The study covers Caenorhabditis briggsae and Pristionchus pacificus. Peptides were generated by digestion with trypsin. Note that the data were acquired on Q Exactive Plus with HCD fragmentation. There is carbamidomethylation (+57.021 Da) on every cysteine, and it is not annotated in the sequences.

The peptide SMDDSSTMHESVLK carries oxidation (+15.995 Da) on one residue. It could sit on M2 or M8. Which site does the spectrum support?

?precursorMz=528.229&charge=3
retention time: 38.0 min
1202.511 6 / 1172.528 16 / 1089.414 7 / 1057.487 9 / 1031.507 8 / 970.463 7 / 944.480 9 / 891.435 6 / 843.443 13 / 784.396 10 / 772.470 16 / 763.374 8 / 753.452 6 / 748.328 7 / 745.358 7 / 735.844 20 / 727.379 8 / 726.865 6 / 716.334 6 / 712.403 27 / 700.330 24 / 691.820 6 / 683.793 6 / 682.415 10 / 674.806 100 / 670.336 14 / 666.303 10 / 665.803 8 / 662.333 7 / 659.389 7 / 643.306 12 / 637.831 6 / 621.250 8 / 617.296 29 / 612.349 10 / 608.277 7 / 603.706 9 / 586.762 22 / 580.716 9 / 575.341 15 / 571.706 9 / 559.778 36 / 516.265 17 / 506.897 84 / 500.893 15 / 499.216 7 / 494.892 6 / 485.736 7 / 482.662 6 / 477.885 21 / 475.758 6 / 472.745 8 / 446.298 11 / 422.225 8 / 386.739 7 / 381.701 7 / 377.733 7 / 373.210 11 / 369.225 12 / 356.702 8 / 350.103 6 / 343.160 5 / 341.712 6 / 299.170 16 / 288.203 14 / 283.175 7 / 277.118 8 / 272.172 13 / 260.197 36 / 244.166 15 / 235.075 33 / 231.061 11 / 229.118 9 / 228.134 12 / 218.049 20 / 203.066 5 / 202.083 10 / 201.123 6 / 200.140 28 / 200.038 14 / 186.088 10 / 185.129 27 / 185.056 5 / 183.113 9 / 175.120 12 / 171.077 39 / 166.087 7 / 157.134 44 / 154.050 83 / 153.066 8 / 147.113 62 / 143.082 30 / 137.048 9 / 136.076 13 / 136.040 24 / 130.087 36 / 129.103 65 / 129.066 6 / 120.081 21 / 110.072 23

The site turns out to be M2: SM[+15.9949]DDSSTMHESVLK. The observation of b2 at 235.075, y10++ at 559.778 and y12++ at 674.806 is consistent with M2 and inconsistent with M8.

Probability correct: 99%
Annotation: 110.07: immonium H; 129.10: y1-H2O; 130.09: y1-NH3; 147.11: y1; 171.08: b2-CH4SO; 235.08: b2; 260.20: y2; 350.10: b3; 356.70: y6++; 422.23: y7++; 446.30: y4; 472.75: y8++; 499.22: y13+++; 506.90: prec-CH4SO+++; 516.27: y9++; 559.78: y10++; 575.34: y5; 603.71: b11-H2O++; 617.30: y11++; 665.80: y12-H2O++; 666.30: y12-NH3++; 674.81: y12++; 712.40: y6; 748.33: y13++; 843.44: y7; 944.48: y8; 1031.51: y9